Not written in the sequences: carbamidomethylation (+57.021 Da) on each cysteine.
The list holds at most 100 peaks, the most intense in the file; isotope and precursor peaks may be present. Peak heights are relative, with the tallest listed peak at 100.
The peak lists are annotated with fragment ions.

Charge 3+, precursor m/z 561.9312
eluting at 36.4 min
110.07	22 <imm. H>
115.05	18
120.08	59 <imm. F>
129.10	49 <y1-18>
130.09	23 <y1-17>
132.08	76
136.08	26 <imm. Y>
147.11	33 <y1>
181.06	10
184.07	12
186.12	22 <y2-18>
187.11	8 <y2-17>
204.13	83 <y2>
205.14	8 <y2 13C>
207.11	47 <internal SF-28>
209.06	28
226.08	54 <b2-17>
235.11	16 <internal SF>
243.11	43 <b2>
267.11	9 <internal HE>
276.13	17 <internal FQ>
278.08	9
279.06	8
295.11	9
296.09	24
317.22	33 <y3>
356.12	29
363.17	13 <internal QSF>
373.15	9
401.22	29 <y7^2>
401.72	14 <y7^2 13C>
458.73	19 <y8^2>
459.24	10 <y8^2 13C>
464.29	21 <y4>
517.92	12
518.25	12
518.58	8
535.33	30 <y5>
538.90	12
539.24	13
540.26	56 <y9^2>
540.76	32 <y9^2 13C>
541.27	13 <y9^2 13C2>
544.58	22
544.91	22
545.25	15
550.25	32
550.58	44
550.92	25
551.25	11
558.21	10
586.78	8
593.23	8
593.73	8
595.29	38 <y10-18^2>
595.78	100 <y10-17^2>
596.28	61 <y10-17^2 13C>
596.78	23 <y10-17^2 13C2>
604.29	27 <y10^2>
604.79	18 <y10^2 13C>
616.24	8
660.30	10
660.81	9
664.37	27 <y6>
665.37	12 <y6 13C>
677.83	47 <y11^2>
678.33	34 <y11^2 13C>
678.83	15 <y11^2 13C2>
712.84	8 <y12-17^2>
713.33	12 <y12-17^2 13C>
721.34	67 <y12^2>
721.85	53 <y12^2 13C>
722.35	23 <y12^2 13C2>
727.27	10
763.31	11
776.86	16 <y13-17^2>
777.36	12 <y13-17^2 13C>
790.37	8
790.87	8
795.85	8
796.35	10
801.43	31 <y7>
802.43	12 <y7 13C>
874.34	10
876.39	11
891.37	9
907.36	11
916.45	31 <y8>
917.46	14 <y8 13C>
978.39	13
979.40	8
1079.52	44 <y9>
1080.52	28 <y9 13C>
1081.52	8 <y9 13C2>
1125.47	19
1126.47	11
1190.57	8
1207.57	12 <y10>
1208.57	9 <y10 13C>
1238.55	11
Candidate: NQSFQYDHEAFLGK
Reliability: 99%
Modified residues: none
Theoretical neutral mass: 1682.7689 Da
Intensity explained: 70%
Species: Homo sapiens

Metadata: Derived from Homo sapiens. Spectra were acquired by HCD fragmentation.